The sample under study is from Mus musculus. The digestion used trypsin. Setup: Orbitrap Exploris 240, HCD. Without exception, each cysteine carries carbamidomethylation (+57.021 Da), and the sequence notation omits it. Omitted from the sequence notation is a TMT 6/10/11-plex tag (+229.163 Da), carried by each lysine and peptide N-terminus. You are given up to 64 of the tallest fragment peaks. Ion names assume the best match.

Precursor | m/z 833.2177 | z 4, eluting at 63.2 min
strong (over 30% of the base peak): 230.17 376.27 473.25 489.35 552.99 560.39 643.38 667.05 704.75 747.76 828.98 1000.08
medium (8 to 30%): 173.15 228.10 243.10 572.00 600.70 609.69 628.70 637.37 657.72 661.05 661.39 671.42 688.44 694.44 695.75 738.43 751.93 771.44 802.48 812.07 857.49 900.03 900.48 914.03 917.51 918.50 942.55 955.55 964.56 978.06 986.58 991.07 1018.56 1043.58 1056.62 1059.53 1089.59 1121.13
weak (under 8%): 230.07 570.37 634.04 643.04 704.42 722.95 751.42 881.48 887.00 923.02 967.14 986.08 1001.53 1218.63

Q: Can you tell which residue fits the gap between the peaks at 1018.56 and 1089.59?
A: The separation is 71.03, consistent with alanine (A) at residue mass 71.04.

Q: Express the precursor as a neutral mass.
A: Taking the proton mass 1.00728 off the m/z and then multiplying by 4 gives 3328.842 Da.

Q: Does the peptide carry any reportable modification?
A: Modifications to report: none.

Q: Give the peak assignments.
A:
b(14)+++: 667.05
y(1): 376.27
y(3): 560.39
y(2): 489.35
b(10)+++: 552.99
b(15)+++: 704.75
b(16)+++: 747.76
b(13)+++: 643.38
intact tag: 230.17
b(10)++: 828.98
b(14)++: 1000.08
b(3): 473.25
b(13)++: 964.56
b(12)+++: 609.69
b(16)++: 1121.13
y(5): 802.48
y(4): 688.44
b(15)++: 1056.62
y(4)-NH3: 671.42
b(17)+++: 771.44
b(13)-H2O++: 955.55
y(6): 917.51
b(7)++: 694.44
b(12)++: 914.03
y(7): 1018.56
b(14)-H2O++: 991.07
b(11)++: 857.49
int. NQ: 243.10
y(6)-NH3: 900.48
b(11)+++: 572.00
y(8): 1089.59
b(20)+++: 881.48
y(9): 1218.63
b(8)++: 722.95
y(7)-NH3: 1001.53
int. DN: 230.07

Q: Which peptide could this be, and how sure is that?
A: GADKTVKGPDGLTALEATDNQAIK (99%)

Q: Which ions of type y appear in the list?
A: y1, y2, y3, y4, y5, y6, y7, y8 and y9.

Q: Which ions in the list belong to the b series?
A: b3, b7, b8, b10, b11, b12, b13, b14, b15, b16, b17 and b20.